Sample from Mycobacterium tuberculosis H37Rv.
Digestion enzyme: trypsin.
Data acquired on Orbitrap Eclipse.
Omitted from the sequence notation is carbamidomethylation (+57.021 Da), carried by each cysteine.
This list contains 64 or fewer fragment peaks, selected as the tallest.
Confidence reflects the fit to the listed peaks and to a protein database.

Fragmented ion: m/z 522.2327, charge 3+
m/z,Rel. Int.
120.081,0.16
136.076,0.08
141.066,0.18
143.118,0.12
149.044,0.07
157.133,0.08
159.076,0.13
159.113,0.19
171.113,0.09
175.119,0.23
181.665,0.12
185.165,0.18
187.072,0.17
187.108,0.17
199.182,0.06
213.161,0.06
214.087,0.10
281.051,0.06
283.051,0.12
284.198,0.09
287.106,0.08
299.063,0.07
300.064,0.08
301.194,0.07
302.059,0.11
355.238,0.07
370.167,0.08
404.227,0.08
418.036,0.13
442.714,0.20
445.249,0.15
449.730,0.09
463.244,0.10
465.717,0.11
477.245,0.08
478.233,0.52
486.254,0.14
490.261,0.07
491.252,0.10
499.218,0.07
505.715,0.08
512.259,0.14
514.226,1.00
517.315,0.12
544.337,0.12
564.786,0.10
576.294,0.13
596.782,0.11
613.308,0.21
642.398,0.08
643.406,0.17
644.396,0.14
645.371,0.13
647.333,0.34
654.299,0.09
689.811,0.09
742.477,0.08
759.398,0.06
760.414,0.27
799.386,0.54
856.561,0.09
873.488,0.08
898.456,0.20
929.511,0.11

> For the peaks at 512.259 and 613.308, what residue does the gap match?
The gap amounts to 101.049; the matching residue is threonine (T) at residue mass 101.048.

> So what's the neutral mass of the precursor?
The value is 1563.676 Da, the product of (m/z − 1.00728) and 3.

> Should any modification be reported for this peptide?
Yes, the peptide bears oxidation on M6.

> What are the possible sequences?
ADADFM[+15.9949]VWTHAER (very strong, 99%)

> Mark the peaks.
799.386: y6+, 175.119: y1+, 613.308: y5+, 898.456: y7+, 187.072: b2+, 120.081: Imm-F, 512.259: y4+, 159.076: a2+, 596.782: y9++, 564.786: y9-CH4SO++, 689.811: y11++, 654.299: y10++, 449.730: y7++

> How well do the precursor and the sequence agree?
The error is -0.9 ppm, given a calculated m/z of 522.2332.

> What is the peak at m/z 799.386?
Ion: y6+. m/z: 799.386. Corresponds to the last 6 residues (WTHAER), charge 1+.